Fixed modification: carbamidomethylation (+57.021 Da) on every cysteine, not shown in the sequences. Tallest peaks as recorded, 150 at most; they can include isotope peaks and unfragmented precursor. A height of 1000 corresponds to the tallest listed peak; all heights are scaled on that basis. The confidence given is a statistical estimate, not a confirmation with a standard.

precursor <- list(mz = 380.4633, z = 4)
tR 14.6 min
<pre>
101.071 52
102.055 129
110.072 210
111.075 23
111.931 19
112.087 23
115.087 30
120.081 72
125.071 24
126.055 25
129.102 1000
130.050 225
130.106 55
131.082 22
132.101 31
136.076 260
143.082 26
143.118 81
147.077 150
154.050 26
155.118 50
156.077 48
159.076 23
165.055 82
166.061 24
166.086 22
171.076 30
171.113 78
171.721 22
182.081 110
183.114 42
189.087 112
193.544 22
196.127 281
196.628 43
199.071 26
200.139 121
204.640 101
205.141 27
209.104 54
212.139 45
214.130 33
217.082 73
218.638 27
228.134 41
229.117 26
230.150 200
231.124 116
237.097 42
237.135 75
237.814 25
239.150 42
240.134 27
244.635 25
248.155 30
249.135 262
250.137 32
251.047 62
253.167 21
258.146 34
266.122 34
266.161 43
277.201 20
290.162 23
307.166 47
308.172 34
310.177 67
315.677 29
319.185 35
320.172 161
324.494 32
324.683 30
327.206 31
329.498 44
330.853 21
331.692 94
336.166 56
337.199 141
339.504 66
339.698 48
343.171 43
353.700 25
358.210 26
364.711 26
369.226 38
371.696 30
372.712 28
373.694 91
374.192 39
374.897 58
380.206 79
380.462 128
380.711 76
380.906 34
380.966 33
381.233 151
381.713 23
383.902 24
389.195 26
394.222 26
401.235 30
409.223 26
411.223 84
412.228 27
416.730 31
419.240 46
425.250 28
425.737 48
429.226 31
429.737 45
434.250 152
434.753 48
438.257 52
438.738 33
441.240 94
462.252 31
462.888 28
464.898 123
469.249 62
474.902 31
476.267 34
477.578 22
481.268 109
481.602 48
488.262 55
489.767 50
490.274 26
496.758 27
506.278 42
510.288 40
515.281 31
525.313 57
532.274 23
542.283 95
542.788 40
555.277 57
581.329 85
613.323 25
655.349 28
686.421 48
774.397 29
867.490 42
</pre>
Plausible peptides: {"KHAVSEGTKAVTKY": "99%"}
Modified residues: none
Explained intensity: 31%
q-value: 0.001
Precursor neutral mass: 1517.824 Da
Order not shown by the fragments: K1-H2, S5-E6, G7-K9
Assigned peaks: y1 = 182.081 | y2 = 310.177 | y3 = 411.223 | y4 = 510.288 | y5 = 581.329 | y8 = 867.490 | y8²⁺ = 434.250 | y10²⁺ = 542.283 | b2 = 266.161 | b3 = 337.199 | b4²⁺ = 218.638 | y2-NH3²⁺ = 147.077 | y8-H2O²⁺ = 425.250 | y8-NH3²⁺ = 425.737 | y9-H2O²⁺ = 489.767 | b2-NH3 = 249.135 | b2-NH3²⁺ = 125.071 | b3-H2O = 319.185 | b3-NH3 = 320.172 | b4-NH3 = 419.240 | b5-NH3 = 506.278 | b10-NH3²⁺ = 496.758 | precursor⁴⁺ = 380.462 | internal AVS-H2O = 240.134 | internal AVS = 258.146 | internal HAV = 308.172 | internal GTKA = 358.210 | Imm-E = 102.055 | Imm-H = 110.072 | Imm-Y = 136.076 | Imm-H isotope = 111.075 | b2-NH3 isotope = 250.137 | precursor⁴⁺ isotope = 380.711 | precursor⁴⁺ 2nd isotope = 380.966 | y3 isotope = 412.228 | y8²⁺ isotope = 434.753 | y10²⁺ isotope = 542.788

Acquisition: The biological material was derived from Homo sapiens. Sample conditions: material: prefrontal cortex, sarkosyl-insoluble filament extract; clinical group: FTLD-TDP type C; extract: sarkosyl-insoluble, chymotrypsin digest; fraction: 4. Protein cleavage by chymotrypsin. Precursors were fragmented using HCD; instrument: Q Exactive Plus.